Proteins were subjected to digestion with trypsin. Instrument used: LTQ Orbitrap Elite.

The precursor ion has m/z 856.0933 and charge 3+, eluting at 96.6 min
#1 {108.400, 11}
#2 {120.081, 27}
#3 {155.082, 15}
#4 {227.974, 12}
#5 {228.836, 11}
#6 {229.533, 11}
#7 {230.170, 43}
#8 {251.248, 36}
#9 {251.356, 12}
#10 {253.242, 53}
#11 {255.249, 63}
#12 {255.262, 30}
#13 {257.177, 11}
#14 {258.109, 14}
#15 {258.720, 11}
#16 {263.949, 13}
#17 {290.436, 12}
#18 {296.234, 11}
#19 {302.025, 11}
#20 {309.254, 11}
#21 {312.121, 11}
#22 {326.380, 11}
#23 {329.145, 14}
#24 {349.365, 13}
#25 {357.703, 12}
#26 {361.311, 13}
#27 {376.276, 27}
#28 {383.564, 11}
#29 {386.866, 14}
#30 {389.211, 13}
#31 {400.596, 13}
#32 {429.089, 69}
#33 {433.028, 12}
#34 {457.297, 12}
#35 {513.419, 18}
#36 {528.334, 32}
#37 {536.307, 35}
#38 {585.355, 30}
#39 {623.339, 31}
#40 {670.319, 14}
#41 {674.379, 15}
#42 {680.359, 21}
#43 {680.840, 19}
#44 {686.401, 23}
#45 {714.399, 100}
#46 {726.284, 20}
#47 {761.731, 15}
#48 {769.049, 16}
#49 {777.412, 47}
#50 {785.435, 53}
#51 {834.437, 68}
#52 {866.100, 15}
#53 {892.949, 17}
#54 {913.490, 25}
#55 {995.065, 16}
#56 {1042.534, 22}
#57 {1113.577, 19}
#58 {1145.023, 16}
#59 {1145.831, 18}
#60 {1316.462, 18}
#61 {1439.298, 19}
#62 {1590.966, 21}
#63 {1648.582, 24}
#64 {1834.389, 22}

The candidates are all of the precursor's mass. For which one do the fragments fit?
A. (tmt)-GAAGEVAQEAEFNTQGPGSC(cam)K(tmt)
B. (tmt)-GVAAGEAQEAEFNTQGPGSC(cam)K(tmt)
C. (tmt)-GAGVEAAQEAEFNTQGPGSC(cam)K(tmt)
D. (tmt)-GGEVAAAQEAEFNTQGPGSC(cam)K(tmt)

B, i.e. (tmt)-GVAAGEAQEAEFNTQGPGSC(cam)K(tmt). The b and y ion matches total 12 for A, 15 for B, 12 for C and 12 for D.

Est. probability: 99%
Peak identities: 376.28 is y1, 536.31 is y2, 623.34 is y3, 680.36 is y4, 777.41 is y5, 389.21 is y5²⁺, 834.44 is y6, 457.30 is b3, 528.33 is b4, 585.36 is b5, 714.40 is b6, 785.44 is b7, 913.49 is b8, 1042.53 is b9, 1113.58 is b10, 686.40 is a6, 258.11 is int AGE, 329.15 is int EAQ, 120.08 is Imm-F, 230.17 is whole tag